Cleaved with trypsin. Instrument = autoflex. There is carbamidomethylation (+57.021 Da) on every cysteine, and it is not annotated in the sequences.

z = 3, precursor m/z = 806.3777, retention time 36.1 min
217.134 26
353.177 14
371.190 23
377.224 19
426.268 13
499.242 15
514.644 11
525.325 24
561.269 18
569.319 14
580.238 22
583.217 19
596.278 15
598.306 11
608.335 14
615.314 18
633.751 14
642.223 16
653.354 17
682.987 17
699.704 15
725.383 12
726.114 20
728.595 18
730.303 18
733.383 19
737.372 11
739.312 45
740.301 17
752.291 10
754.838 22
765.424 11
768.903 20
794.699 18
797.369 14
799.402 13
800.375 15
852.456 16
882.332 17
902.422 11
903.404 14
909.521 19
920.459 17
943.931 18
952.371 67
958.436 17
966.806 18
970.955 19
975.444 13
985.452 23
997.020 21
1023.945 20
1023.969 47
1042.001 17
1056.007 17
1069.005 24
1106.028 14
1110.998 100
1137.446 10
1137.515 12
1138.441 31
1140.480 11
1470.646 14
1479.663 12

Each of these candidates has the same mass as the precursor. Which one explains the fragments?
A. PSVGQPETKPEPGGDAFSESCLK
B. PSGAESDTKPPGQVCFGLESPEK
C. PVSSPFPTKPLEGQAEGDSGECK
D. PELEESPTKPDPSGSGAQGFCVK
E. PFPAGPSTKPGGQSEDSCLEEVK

Option C, PVSSPFPTKPLEGQAEGDSGECK. Looking at matched b and y ions, we get 0 for A, 0 for B, 13 for C, 0 for D and 0 for E.

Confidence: secure, 99%
Annotation: y5 at 580.238 | y7 at 752.291 | y9 at 952.371 | y11 at 1137.446 | y12^2 at 633.751 | y18^2 at 975.444 | y19^2 at 1023.969 | y21^2 at 1110.998 | b4 at 371.190 | b6 at 615.314 | b14^2 at 733.383 | b15^2 at 768.903 | b21^2 at 1056.007 | y14-17^2 at 730.303 | b4-18 at 353.177 | parent-18^3 at 800.375